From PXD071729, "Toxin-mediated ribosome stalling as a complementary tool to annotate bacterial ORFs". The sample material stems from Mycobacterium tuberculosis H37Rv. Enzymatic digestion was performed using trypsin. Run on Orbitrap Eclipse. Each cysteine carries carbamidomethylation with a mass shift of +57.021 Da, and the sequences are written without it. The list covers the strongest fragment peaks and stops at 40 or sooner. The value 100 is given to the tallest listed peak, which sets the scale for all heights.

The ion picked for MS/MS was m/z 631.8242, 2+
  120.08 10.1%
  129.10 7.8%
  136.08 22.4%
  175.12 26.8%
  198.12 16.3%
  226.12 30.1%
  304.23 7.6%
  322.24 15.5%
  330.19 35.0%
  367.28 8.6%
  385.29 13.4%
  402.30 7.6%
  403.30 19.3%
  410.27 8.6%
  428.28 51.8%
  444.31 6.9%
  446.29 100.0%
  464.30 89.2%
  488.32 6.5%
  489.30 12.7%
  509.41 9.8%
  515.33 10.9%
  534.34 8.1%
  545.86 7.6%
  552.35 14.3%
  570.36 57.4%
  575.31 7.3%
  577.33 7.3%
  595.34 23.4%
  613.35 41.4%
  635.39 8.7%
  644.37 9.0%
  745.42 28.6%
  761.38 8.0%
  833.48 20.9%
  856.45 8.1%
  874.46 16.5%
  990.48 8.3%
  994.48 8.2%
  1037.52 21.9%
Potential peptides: {"LQLM[+15.9949]ADELTGR": "highly likely"}
Mods: oxidation on M4
Calculated monoisotopic mass: 1261.6336 Da
Explained intensity: 5%
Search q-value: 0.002
Protein match: Possible segregation and condensation protein ScpB (scpB, I6XCB2)
Protein positions: 63-73
Order not fixed by the main ion series: L1-M4, A5-D6, E7-G10
Identified fragments: 175.12: y1, 575.31: y5, 761.38: y7